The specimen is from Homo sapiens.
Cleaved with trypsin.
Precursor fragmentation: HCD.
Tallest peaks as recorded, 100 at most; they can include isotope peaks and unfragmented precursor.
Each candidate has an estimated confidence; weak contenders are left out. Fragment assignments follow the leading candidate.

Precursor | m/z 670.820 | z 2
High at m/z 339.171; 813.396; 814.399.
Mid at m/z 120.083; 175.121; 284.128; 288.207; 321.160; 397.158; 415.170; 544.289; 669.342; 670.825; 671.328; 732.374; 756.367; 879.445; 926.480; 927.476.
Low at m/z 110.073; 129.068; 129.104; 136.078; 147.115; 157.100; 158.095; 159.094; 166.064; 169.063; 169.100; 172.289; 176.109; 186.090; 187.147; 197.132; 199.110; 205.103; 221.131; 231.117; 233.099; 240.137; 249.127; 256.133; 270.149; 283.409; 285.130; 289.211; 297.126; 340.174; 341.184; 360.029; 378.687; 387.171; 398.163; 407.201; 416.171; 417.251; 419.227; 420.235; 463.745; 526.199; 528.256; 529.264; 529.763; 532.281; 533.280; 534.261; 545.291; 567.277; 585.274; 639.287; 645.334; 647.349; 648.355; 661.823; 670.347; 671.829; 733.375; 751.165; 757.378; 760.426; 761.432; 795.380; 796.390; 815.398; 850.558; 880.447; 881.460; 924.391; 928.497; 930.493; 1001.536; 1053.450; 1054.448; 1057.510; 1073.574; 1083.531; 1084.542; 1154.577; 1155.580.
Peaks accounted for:
ion	m/z
y(1)	175.121
y(2)	288.207
y(3)	417.251
y(4)	532.281
y(6)	756.367
y(6)++	378.687
y(7)	813.396
y(7)++	407.201
y(8)	926.480
y(8)++	463.745
y(9)	1057.510
b(3)	284.128
b(4)	415.170
b(5)	528.256
b(6)	585.274
b(9)	924.391
b(10)	1053.450
y(1)-NH3	158.095
y(7)-H2O	795.380
b(4)-H2O	397.158
a(3)	256.133
a(4)	387.171
precursor-H2O++	661.823
precursor++	670.825
internal TM-CO	205.103
internal TM	233.099
imm. H	110.073
b(3) iso1	285.130
y(2) iso1	289.211
b(4)-H2O iso1	398.163
b(4) iso1	416.171
b(5) iso1	529.264
y(4) iso1	533.280
precursor++ iso1	671.328
precursor++ iso2	671.829
y(7)-H2O iso1	796.390
y(7) iso1	814.399
y(7) iso2	815.398
y(8) iso1	927.476
b(10) iso1	1054.448
Assignment: (pyro)-QATMLGSHDELR
Assignment confidence: high
Modifications: cyclisation to pyroglutamate on the N-terminus; Elemental formula: C55H89N17O20S; Theoretical neutral mass: 1339.6190 Da; Matched intensity: 59%; From protein: DNA-directed RNA polymerase I subunit RPA1 (POLR1A, O95602); Species: Homo sapiens; Residues the ladder does not order: Q1-T3, S7-H8